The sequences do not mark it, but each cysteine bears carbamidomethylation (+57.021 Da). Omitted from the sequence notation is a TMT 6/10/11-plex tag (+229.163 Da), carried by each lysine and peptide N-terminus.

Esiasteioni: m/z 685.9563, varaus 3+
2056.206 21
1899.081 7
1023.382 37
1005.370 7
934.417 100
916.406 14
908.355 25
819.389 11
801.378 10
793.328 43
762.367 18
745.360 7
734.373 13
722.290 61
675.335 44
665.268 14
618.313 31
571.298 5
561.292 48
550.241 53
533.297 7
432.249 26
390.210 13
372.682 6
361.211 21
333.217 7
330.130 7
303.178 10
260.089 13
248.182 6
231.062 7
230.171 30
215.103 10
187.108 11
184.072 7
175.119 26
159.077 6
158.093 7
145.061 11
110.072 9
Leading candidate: MAEGGSGDVDDAGDCSGAR
Conf.: very strong
Other possibilities: none
Chemical formula: C75[13C]4H127N24[15N]O35S2
Calculated mass: 2054.8472 Da
Precursor mass error: -0.1 ppm
Explained intensity: 91%
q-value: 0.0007
Protein match: Armadillo repeat-containing X-linked protein 3 (ARMCX3, Q9UH62)
Residues: 38-56
Observed mass: 2054.847 Da
Residues the ladder does not order: G17-A18
Explained peaks: {"y(1) +R": 175.119, "y(3) +GA": 303.178, "y(4) +S": 390.210, "y(5) +C": 550.241, "y(6) +D": 665.268, "y(7) +G": 722.290, "y(8) +A": 793.328, "y(9) +D": 908.355, "y(10) +D": 1023.382, "b(1) +M": 361.211, "b(2) +A": 432.249, "b(3) +E": 561.292, "b(4) +G": 618.313, "b(5) +G": 675.335, "b(6) +S": 762.367, "b(7) +G": 819.389, "b(8) +D": 934.417, "y(1)-17": 158.093, "y(10)-18": 1005.370, "b(7)-18": 801.378, "b(8)-18": 916.406, "a(1)": 333.217, "a(3)": 533.297, "a(6)": 734.373, "internal GS": 145.061, "internal DV-28": 187.108, "internal DV": 215.103, "internal DD": 231.062, "internal SGD": 260.089, "internal DVD": 330.130, "tag ion": 230.171}

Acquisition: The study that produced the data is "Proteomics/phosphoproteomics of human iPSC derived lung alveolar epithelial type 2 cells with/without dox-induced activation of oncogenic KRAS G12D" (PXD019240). organism=Homo sapiens. Experimental condition: strain: iPSC line with NKX2-1 GFP and SFTPC tdTomato reporters; material: iPSC-derived alveolar epithelial type 2 cells; genotype: doxycycline-inducible KRAS G12D in AAVS1; extract: whole proteome; tmt mix: doxycycline vs vehicle. The digest was prepared with trypsin. MS/MS acquired on Q Exactive HF-X. Where isotope peaks gave a fragment's charge, it was converted to its singly charged m/z.